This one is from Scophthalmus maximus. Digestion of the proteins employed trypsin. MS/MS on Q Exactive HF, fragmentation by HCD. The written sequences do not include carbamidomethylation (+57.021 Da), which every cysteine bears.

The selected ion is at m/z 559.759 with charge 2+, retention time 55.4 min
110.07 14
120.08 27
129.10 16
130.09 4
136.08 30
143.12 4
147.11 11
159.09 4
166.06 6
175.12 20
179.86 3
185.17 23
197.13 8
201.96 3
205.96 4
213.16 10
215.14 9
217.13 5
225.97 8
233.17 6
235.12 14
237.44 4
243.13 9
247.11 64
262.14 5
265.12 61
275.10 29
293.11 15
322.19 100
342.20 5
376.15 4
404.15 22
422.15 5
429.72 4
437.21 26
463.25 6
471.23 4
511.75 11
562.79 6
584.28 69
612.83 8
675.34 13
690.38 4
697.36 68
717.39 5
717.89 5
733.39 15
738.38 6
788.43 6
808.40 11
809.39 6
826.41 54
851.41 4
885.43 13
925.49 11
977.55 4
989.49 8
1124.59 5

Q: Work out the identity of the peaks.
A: 175.12: y1, 322.19: y2, 437.21: y3, 584.28: y4, 697.36: y5, 826.41: y6, 293.11: b2, 422.15: b3, 808.40: y6-18, 809.39: y6-17, 275.10: b2-18, 404.15: b3-18, 265.12: a2, 215.14: int. EL-28, 243.13: int. EL, 120.08: Imm-F, 136.08: Imm-Y

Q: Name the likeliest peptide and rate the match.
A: EYELFDFR 99%

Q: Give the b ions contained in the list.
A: b2 and b3.

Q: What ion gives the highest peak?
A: m/z 322.19 is identified as y2, representing the last 2 residues (FR), charge 1+.

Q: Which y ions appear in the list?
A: y1, y2, y3, y4, y5 and y6.

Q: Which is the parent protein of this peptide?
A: Vacuolar protein sorting-associated protein 45 (SMAX5B_003112, A0A2U9CZP1), residues 198 to 205 (not unique: other genes encoding it, 2).